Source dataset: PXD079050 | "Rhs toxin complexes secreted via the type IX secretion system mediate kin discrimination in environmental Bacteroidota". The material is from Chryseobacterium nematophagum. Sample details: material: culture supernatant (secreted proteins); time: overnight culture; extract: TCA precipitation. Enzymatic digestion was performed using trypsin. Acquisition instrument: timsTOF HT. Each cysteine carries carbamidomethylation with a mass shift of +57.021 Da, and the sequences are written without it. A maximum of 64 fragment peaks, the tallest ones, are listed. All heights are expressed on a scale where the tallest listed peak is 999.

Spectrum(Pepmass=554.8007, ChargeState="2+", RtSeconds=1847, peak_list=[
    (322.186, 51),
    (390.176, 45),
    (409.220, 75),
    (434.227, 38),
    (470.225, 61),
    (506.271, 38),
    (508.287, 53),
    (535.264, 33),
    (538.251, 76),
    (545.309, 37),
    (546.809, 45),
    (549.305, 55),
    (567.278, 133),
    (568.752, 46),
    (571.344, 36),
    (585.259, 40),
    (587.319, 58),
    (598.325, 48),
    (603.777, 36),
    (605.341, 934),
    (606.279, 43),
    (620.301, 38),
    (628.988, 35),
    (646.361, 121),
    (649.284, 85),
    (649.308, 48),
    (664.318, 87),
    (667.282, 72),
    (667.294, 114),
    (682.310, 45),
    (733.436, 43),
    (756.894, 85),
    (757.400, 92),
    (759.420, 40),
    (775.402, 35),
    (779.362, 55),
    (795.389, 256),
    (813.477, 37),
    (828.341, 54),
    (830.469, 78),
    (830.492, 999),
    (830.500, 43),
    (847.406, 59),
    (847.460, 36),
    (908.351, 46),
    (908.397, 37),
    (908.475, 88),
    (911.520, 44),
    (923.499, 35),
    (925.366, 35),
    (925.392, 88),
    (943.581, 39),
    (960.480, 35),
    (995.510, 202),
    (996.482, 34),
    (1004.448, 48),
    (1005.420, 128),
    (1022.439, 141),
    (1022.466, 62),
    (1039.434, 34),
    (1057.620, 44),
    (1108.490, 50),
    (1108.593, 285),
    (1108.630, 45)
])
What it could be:
1. LSIKEFEDK | probable
Mods: none; Formula: C50H81N11O17; Calculated mass: 1107.5812 Da; Bonds covered: 6 of 8; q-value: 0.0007
Annotated peaks:
- 538.25: y4
- 667.29: y5
- 795.39: y6
- 908.48: y7
- 995.51: y8
- 571.34: b5
- 847.46: b7
- 649.28: y5-H2O
- 1108.59: precursor